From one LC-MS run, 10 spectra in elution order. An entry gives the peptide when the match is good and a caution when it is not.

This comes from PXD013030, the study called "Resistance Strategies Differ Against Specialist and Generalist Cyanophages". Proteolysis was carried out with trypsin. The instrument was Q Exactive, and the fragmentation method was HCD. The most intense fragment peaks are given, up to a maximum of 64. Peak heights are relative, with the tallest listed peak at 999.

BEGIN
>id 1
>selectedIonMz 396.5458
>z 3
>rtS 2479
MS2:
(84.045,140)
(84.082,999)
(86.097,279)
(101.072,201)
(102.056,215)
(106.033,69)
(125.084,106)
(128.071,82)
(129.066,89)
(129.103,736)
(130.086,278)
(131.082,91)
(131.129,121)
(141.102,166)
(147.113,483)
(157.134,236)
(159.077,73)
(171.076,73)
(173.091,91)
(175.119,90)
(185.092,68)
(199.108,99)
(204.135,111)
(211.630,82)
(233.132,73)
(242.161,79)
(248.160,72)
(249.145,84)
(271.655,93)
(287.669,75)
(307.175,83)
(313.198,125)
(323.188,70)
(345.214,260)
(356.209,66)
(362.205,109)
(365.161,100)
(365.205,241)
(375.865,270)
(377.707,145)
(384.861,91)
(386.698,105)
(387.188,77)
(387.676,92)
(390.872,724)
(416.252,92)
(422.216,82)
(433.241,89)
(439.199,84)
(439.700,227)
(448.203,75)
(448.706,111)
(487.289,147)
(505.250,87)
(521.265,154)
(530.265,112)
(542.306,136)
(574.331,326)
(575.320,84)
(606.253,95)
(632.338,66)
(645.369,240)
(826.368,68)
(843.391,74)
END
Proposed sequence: KEEK(+57.02)EAAPTK
ID confidence: low
Also possible: KEEKE(+57.02)AAPTK (very low)
Too few site-determining ions to place the modification firmly.
Observed mass: 1186.616 Da
Assigned peaks, taking the likeliest candidate:
y1	147.113
y2	248.160
y3	345.214
y4	416.252
y5	487.289
y9 2+	530.265
b3	387.188
b6 2+	386.698
b7 2+	422.216
b9 2+	521.265
y1-H2O	129.103
y1-NH3	130.086
b3-H2O 2+	185.092
precursor-NH3 3+	390.872
Imm-E-H2O	84.045
Imm-K-NH3	84.082
Imm-E	102.056

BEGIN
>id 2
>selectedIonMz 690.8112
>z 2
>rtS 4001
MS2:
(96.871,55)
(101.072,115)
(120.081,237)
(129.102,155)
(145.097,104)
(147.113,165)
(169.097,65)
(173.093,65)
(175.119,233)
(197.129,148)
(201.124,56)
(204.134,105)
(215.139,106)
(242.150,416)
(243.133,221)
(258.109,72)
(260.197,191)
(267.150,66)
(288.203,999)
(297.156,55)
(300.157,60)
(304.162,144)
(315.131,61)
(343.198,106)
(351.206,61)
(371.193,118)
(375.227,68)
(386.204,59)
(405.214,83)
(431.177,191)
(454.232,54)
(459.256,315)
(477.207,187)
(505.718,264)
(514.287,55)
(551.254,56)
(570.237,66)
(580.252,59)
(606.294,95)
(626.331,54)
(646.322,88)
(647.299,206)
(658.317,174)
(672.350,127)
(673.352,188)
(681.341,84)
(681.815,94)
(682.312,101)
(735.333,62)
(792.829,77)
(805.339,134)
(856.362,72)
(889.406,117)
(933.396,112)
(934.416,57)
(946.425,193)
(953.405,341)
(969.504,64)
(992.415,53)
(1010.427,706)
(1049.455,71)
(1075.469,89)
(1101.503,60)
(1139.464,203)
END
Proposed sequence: GALEGPSM(+31.99)M(+15.99)PGGTK
ID confidence: fairly high
Cleavages seen: 7 of 13
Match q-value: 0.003
Observed mass: 1379.608 Da
Assigned peaks:
y1	147.113
y5	459.256
y6	606.294
y8	856.362
y9	953.405
y9 2+	477.207
y10	1010.427
y10 2+	505.718
y11	1139.464
y11 2+	570.237
b3	242.150
b4	371.193
y1-H2O	129.102
y9-CH4SO	889.406
y10-CH4SO	946.425
y10-H2O	992.415
y11-CH4SO	1075.469
a2	101.072
a4	343.198
int LEG	300.157

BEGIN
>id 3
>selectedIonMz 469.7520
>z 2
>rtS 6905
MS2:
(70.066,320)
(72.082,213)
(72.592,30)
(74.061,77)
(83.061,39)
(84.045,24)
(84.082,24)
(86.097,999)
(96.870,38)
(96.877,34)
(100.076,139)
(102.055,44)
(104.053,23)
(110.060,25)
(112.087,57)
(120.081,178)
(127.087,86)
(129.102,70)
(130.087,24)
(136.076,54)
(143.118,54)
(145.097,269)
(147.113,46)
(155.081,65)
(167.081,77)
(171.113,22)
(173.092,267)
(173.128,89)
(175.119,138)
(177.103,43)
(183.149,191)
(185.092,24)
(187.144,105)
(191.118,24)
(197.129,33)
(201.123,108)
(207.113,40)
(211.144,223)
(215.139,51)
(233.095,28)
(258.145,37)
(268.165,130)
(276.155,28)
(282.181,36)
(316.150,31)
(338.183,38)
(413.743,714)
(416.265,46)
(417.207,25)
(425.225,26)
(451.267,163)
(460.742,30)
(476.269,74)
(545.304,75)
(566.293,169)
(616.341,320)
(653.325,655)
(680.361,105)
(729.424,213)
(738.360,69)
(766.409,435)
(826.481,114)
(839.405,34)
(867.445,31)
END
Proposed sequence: ATLSDLYR
ID confidence: high
Cleavages seen: 6 of 7
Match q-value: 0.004
Observed mass: 937.489 Da
Assigned peaks:
y1	175.119
y2	338.183
y3	451.267
y4	566.293
y5	653.325
y6	766.409
b2	173.092
y7-H2O 2+	425.225
b2-H2O	155.081
b3-H2O	268.165
a2	145.097
precursor-H2O 2+	460.742
int LS-CO	173.128
int TL-CO	187.144
int TL-H2O	197.129
int LS	201.123
int TL	215.139
int LSD	316.150
Imm-T	74.061
Imm-L/I	86.097
Imm-R-NH3	112.087
Imm-Y	136.076

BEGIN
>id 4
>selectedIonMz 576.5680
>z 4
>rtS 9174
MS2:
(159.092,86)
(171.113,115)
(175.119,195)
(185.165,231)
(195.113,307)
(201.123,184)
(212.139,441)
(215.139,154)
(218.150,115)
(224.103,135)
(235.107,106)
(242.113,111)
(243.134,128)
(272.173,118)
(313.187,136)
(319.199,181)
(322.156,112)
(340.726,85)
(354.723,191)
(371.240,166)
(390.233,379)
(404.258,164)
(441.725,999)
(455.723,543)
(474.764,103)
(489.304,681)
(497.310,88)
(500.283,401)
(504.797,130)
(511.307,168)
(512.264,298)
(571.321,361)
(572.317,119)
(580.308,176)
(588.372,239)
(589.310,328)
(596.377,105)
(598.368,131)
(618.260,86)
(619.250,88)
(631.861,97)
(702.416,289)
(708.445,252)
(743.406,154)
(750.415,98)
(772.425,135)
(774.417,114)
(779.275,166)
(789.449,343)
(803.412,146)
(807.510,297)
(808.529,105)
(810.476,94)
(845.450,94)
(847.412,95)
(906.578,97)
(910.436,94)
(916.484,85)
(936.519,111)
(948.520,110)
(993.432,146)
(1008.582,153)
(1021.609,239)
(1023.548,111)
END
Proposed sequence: (+57.02)-KMLAQLAVVDPGSFSNVVATAK
ID confidence: low
Also possible: KMLAQLAVVD(+57.02)PGSFSNVVATAK (very low); K(+57.02)MLAQLAVVDPGSFSNVVATAK (very low)
Too few site-determining ions to place the modification firmly.
Observed mass: 2302.243 Da
Assigned peaks, taking the likeliest candidate:
y2	218.150
y3	319.199
y4	390.233
y5	489.304
y6	588.372
y7	702.416
y8	789.449
y9	936.519
y10	1023.548
y12 2+	589.310
y2-NH3	201.123
y8-NH3	772.425
y12-H2O 2+	580.308
int PGS-H2O	224.103
int PGS	242.113
int LAQ	313.187

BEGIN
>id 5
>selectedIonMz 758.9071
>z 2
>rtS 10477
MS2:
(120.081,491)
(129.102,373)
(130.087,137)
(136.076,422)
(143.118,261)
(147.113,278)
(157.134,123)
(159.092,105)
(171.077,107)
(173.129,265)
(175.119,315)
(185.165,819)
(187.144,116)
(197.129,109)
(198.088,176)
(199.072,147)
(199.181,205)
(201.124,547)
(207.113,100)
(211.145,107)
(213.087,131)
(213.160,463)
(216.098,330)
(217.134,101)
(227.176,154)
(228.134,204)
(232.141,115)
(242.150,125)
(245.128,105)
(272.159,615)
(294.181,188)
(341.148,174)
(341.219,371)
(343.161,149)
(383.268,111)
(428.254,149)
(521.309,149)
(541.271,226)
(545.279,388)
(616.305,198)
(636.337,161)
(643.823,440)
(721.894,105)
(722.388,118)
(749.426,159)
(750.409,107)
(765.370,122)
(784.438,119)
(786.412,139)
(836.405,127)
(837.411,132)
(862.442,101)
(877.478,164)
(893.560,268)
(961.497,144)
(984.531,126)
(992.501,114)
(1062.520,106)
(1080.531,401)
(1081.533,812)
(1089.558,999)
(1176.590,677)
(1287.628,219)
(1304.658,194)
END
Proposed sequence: LVQSPDQLN(+0.98)NLFK
ID confidence: high
Cleavages seen: 10 of 12
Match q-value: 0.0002
Observed mass: 1515.800 Da
Assigned peaks:
y1	147.113
y2	294.181
y4	521.309
y5	636.337
y6	749.426
y7	877.478
y8	992.501
y9	1089.558
y9 2+	545.279
y10	1176.590
y11	1304.658
b2	213.160
b3	341.219
b4	428.254
y1-H2O	129.102
y1-NH3	130.087
y11-NH3	1287.628
y11-H2O 2+	643.823
a2	185.165
int QS-H2O	198.088
int PD	213.087
int QS	216.098
int VQ	228.134
int QL	242.150
int PDQ	341.148
int LN(+0.98)N	343.161
Imm-F	120.081

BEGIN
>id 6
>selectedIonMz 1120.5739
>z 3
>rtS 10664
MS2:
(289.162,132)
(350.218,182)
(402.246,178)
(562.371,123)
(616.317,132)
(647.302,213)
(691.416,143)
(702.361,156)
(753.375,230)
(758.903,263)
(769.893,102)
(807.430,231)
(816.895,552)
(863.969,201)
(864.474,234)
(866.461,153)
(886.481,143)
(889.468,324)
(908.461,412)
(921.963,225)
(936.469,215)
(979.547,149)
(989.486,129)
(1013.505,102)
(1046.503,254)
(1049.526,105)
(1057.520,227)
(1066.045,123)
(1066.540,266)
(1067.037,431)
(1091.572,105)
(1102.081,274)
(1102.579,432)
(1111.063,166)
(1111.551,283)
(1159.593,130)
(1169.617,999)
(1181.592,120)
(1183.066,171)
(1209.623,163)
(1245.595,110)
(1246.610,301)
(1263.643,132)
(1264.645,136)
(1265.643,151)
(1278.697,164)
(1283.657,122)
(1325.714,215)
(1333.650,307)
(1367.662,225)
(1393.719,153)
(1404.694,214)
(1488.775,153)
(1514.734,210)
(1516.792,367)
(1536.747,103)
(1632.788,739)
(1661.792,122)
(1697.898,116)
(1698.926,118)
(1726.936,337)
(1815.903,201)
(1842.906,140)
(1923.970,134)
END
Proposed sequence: VLHLVEKPEQDDLPLPMASSLC(+57.02)NQEIINR at M+1
ID confidence: high
Cleavages seen: 16 of 28
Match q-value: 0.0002
Observed mass: 3358.700 Da (M+1 peak)
Assigned peaks:
y2	289.162
y3	402.246
y7	886.481
y8	1046.503
y9	1159.593
y10	1246.610
y11	1333.650
y12	1404.694
y14	1632.788
y14 2+	816.895
y16	1842.906
y16 2+	921.963
y27 3+	1049.526
b3	350.218
b5	562.371
b6	691.416
b12 2+	702.361
b13	1516.792
b13 2+	758.903
b14 2+	807.430
b15	1726.936
b15 2+	863.969
b20-H2O 2+	1091.572
b15 2+ isotope	864.474

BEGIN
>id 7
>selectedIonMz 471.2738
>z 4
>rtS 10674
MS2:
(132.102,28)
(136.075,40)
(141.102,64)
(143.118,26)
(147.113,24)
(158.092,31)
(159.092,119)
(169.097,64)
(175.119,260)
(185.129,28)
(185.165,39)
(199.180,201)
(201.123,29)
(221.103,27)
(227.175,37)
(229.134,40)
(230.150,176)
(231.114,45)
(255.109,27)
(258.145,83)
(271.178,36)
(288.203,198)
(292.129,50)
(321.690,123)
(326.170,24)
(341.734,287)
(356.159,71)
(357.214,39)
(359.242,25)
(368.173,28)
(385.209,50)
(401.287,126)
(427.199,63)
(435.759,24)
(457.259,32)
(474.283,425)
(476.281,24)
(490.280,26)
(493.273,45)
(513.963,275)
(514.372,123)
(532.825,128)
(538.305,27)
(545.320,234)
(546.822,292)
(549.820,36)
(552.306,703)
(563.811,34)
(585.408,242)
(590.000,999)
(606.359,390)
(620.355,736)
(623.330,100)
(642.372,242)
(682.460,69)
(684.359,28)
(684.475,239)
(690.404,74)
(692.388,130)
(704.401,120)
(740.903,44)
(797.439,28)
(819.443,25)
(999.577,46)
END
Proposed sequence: LIDRPMRPLFPAWLR at M+1
ID confidence: high
Cleavages seen: 12 of 14
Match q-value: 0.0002
Observed mass: 1881.066 Da (M+1 peak)
Assigned peaks:
y1	175.119
y2	288.203
y3	474.283
y4	545.320
y5	642.372
y5 2+	321.690
y8	999.577
y11 2+	692.388
y12 3+	513.963
y13 3+	552.306
y14 3+	590.000
b2	227.175
b8 2+	490.280
b9 2+	546.822
b10 2+	620.355
b12 2+	704.401
b13 2+	797.439
y1-NH3	158.092
y2-NH3	271.178
y3-NH3	457.259
y3-NH3 2+	229.134
y13-NH3 2+	819.443
b9-NH3 2+	538.305
a2	199.180
int PA-CO	141.102
int PA	169.097
Imm-W	159.092

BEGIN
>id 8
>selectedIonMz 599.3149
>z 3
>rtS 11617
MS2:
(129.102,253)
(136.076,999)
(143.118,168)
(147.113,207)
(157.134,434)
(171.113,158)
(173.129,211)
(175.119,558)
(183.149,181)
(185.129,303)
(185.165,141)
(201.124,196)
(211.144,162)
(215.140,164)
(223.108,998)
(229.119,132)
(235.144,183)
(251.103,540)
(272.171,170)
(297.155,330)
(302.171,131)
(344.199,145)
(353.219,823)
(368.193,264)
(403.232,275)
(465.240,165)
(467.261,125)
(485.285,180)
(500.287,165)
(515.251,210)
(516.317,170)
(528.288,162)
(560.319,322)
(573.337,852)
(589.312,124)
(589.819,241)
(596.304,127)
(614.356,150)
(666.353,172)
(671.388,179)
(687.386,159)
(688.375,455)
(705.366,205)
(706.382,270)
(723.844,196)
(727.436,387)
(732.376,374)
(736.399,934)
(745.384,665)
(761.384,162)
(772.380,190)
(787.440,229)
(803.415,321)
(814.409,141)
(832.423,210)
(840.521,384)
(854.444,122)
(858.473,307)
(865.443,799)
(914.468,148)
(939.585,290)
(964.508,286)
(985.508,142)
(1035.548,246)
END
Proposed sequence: SYLTPAQAVEYGLIDR
ID confidence: high
Cleavages seen: 10 of 15
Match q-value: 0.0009
Observed mass: 1794.923 Da
Assigned peaks:
y1	175.119
y3	403.232
y4	516.317
y5	573.337
y6	736.399
y7	865.443
y8	964.508
y9	1035.548
y12 2+	666.353
b2	251.103
b4	465.240
b7	761.384
b8	832.423
b8-H2O	814.409
b9-NH3	914.468
a2	223.108
int AV-CO	143.118
int AV	171.113
int VE-CO	201.124
int LT	215.140
int VE	229.119
int PAQ	297.155
int PAQA	368.193
int PAQAV	467.261
int PAQAVE	596.304
Imm-Y	136.076

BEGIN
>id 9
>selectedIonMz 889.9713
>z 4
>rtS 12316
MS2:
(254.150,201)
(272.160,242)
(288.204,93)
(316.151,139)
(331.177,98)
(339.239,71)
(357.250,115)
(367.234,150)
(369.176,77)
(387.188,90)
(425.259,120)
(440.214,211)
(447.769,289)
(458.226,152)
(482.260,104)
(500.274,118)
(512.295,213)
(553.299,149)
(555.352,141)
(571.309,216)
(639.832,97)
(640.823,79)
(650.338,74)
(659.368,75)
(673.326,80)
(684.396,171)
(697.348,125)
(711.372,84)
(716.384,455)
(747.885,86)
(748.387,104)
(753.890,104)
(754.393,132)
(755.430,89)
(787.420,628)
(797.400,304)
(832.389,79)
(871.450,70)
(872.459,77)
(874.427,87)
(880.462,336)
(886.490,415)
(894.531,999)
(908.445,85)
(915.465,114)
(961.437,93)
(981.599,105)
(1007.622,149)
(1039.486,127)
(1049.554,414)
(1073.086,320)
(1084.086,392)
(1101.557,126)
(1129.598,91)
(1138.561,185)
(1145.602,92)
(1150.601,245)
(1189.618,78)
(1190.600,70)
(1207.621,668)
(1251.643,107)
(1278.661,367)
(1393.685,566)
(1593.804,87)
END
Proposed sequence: TGLDALIAC(+57.02)PAN(+0.98)TLPAQKPEAEGMVIPIEPTPLK
ID confidence: medium
Also possible: TGLDALIAC(+57.02)PANTLPAQKPEAEGMVIPIEPTPLK at M+1 (very low)
Observed mass: 3555.856 Da
Assigned peaks, taking the likeliest candidate:
y3	357.250
y5	555.352
y8	894.531
y8 2+	447.769
y9	1007.622
y20 2+	1073.086
b3	272.160
b4	387.188
b5	458.226
b6	571.309
b7	684.396
b8	755.430
b9	915.465
y3-H2O	339.239
b3-H2O	254.150
b4-H2O	369.176
b5-H2O	440.214
b6-H2O	553.299

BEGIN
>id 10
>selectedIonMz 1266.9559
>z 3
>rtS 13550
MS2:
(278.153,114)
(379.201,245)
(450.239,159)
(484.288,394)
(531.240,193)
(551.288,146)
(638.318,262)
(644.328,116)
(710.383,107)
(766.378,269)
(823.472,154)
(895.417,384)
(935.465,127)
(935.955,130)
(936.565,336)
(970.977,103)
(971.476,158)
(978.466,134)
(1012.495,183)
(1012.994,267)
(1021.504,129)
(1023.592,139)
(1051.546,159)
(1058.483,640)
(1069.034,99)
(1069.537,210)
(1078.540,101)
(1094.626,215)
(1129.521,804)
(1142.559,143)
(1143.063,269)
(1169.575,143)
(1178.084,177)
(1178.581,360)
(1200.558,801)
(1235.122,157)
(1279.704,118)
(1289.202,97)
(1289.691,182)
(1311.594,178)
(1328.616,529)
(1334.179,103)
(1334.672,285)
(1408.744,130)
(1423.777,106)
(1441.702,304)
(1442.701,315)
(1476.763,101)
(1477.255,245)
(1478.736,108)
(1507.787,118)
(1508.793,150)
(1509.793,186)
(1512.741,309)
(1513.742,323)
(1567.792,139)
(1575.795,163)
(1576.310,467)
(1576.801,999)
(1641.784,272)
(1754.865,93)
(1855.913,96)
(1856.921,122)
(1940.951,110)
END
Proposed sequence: VRLDPELLSAGQETC(+57.02)EAATLEALQAAYEQSTATMK at M+3
ID confidence: high
Cleavages seen: 25 of 34
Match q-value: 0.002
Observed mass: 3797.846 Da (M+3 peak)
Assigned peaks:
y2	278.153
y3	379.201
y4	450.239
y5	551.288
y6	638.318
y7	766.378
y8	895.417
y9	1058.483
y10	1129.521
y11	1200.558
y12	1328.616
y13	1441.702
y14	1512.741
y15	1641.784
y16	1754.865
y17	1855.913
b4	484.288
b6	710.383
b7	823.472
b9	1023.592
b10	1094.626
b12	1279.704
b13	1408.744
b14	1509.793
b17 2+	935.465
b18	1940.951
b18 2+	970.977
b19 2+	1021.504
b21 2+	1142.559
b22 2+	1178.084
b25 2+	1334.179
y12-NH3	1311.594
b19-H2O 2+	1012.495
b19-NH3 2+	1012.994
b20-H2O 2+	1069.034
b20-NH3 2+	1069.537
b22-NH3 2+	1169.575
b27-NH3 2+	1442.701
b18 2+ isotope	971.476
b21 2+ isotope	1143.063
b22 2+ isotope	1178.581
b25 2+ isotope	1334.672
y14 isotope	1513.742
y17 isotope	1856.921